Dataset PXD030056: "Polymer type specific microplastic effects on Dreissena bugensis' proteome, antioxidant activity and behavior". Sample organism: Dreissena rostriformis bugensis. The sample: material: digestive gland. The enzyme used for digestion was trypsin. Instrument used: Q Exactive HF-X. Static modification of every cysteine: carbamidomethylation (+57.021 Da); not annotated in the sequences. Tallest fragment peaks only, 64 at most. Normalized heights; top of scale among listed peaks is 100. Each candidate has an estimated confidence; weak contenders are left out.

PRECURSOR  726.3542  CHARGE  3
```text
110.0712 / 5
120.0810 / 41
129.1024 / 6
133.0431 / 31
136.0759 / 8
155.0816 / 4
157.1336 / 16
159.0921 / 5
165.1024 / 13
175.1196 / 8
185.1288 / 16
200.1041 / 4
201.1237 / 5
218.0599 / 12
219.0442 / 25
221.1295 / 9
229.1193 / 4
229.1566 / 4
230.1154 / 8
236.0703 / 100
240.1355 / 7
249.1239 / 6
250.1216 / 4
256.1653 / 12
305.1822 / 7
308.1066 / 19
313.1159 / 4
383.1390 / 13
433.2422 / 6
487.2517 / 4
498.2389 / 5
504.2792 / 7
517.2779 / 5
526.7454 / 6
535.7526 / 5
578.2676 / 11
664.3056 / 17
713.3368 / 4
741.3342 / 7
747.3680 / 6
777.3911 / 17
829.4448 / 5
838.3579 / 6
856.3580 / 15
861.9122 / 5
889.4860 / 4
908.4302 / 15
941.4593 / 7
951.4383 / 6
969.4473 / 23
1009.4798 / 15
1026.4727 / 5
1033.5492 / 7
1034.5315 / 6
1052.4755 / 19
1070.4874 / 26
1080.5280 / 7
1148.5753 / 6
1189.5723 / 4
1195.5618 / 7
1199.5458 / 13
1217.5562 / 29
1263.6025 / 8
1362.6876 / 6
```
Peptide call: ALAAQTQMVDDGSGKTEIWR
Estimated probability: 90%
Calculated monoisotopic mass: 2176.0583 Da | Intensity explained: 13% | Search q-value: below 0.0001 | Protein: HP domain-containing protein (DPMN_188841, A0A9D4IBQ5) | Order not fixed by the main ion series: A1-L2, A4-Q5, T6-Q7, M8-V9, G12-S13, G14-W19
Peak identities: 175.1196 = y1; 889.4860 = y7; 1033.5492 = y9; 517.2779 = y9^2; 1148.5753 = y10; 1263.6025 = y11; 747.3680 = y13^2; 861.9122 = y15^2; 185.1288 = b2; 256.1653 = b3; 157.1336 = a2; 159.0921 = immonium W
Likely co-fragmented peptide: GPGQTHYDITFCG (2+), giving 155.0816 = b2; 236.0703 = y2; 383.1390 = y3; 578.2676 = b6; 741.3342 = b7; 856.3580 = b8; 969.4473 = b9